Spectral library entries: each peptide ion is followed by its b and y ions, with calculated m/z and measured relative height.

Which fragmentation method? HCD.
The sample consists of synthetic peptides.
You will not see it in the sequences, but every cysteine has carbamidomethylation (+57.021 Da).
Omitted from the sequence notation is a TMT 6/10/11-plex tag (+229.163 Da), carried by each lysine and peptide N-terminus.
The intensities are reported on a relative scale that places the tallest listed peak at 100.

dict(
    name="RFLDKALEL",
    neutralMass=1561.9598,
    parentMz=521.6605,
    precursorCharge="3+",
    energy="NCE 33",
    mzs=[132.102,193.639,261.145,267.173,323.716,374.229,381.229,386.271,559.858,595.377,651.919,716.440,761.451,802.524,917.551],
    intensities=[17,6,6,4,6,2,100,2,11,19,23,23,4,23,2],
    assignment=["y(1)","b(1)²⁺","y(2)","b(2)²⁺","b(3)²⁺","y(3)","b(4)²⁺","b(1)","b(5)²⁺","b(6)²⁺","b(7)²⁺","b(8)²⁺","b(4)","y(5)","y(6)"]
)

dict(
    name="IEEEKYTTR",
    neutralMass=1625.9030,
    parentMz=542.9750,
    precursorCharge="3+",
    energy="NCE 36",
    mzs=[175.119,276.167,343.254,377.214,449.271,472.297,513.793,540.278,544.324,578.314,601.339,625.855,642.835,676.379,726.903,730.382,1284.663],
    intensities=[100,13,24,7,32,23,32,15,76,34,28,53,43,51,82,21,8],
    assignment=["y(1)","y(2)","b(1)","y(3)","y(5)²⁺","b(2)","y(6)²⁺","y(4)","b(5)²⁺","y(7)²⁺","b(3)","b(6)²⁺","y(8)²⁺","b(7)²⁺","b(8)²⁺","b(4)","y(8)"]
)

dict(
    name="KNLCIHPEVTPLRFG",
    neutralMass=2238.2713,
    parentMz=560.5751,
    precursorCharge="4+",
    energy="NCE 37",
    mzs=[223.108,294.218,295.176,351.239,379.209,407.781,408.914,484.280,487.797,492.293,508.282,517.302,544.339,550.985,576.812,587.428,589.346,612.868,690.393,701.471,725.916,775.450,789.462,814.555,918.504,974.586,1015.557,1087.670],
    intensities=[2,2,4,4,2,15,6,15,100,3,10,3,50,3,1,2,38,30,26,1,2,1,36,2,19,8,20,7],
    assignment=["y(2)","b(1)²⁺","y(5)²⁺","b(2)²⁺","y(3)","b(3)²⁺","b(6)³⁺","b(8)³⁺","b(4)²⁺","y(4)","y(9)²⁺","b(9)³⁺","b(5)²⁺","b(10)³⁺","y(10)²⁺","b(1)","y(5)","b(6)²⁺","y(6)","b(2)","b(8)²⁺","b(9)²⁺","y(7)","b(3)","y(8)","b(4)","y(9)","b(5)"]
)

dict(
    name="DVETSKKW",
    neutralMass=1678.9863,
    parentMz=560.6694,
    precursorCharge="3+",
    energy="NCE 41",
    mzs=[205.097,345.197,444.266,460.310,503.826,554.350,559.827,562.355,573.308,618.871,668.405,674.356,1006.645,1107.693],
    intensities=[4,100,34,6,11,31,16,44,61,21,62,28,3,10],
    assignment=["y(1)","b(1)","b(2)","y(3)²⁺","y(4)²⁺","y(5)²⁺","b(6)²⁺","y(2)","b(3)","y(6)²⁺","y(7)²⁺","b(4)","y(4)","y(5)"]
)

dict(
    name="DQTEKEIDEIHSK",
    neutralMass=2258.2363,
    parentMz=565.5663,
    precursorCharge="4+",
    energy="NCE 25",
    mzs=[300.687,357.229,421.750,463.308,599.653,600.367,709.382,773.904,830.446],
    intensities=[50,50,17,67,33,17,50,100,67],
    assignment=["y(3)²⁺","y(4)²⁺","y(5)²⁺","y(2)","b(11)³⁺","y(3)","b(8)²⁺","b(9)²⁺","b(10)²⁺"]
)

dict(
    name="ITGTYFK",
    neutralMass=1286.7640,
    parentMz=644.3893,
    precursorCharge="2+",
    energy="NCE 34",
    mzs=[343.254,376.276,444.302,501.323,523.344,602.371,686.407,765.434,787.455,844.477,912.503,945.524],
    intensities=[100,47,32,16,39,28,25,21,11,31,12,73],
    assignment=["b(1)","y(1)","b(2)","b(3)","y(2)","b(4)","y(3)","b(5)","y(4)","y(5)","b(6)","y(6)"]
)

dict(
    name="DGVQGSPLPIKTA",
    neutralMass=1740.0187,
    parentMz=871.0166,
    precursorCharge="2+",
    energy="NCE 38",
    mzs=[345.197,402.219,501.287,548.361,629.346,661.445,686.367,758.497,773.399,775.969,826.493,870.452,968.634,983.536,1055.666,1112.688,1193.673,1240.746,1396.836],
    intensities=[64,62,70,56,54,6,37,100,62,15,4,10,22,36,4,7,6,3,3],
    assignment=["b(1)","b(2)","b(3)","y(3)","b(4)","y(4)","b(5)","y(5)","b(6)","b(11)²⁺","b(12)²⁺","b(7)","y(7)","b(8)","y(8)","y(9)","b(10)","y(10)","y(12)"]
)

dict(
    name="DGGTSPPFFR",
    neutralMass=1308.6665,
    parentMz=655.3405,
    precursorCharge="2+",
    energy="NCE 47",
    mzs=[175.119,322.187,332.184,345.197,402.219,459.240,469.256,560.288,566.309,647.320,663.361,744.373,750.393,908.462,965.484],
    intensities=[100,17,2,40,25,31,3,41,9,86,24,2,4,2,19],
    assignment=["y(1)","y(2)","y(5)²⁺","b(1)","b(2)","b(3)","y(3)","b(4)","y(4)","b(5)","y(5)","b(6)","y(6)","y(8)","y(9)"]
)

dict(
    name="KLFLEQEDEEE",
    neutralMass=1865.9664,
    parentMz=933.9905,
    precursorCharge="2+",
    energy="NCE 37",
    mzs=[148.060,277.103,545.357,587.428,609.387,673.908,700.512,731.421,795.943,847.581,860.464,960.665,1089.707,1217.766,1346.808,1461.835],
    intensities=[14,4,86,55,54,27,28,100,21,38,4,21,24,7,2,4],
    assignment=["y(1)","y(2)","b(5)²⁺","b(1)","b(6)²⁺","b(7)²⁺","b(2)","b(8)²⁺","b(9)²⁺","b(3)","b(10)²⁺","b(4)","b(5)","b(6)","b(7)","b(8)"]
)

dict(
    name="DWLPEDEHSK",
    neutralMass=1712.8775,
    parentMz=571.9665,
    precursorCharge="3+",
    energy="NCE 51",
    mzs=[300.687,345.197,376.276,463.308,531.276,600.367,644.361,985.483],
    intensities=[2,100,15,40,47,4,17,2],
    assignment=["y(3)²⁺","b(1)","y(1)","y(2)","b(2)","y(3)","b(3)","b(6)"]
)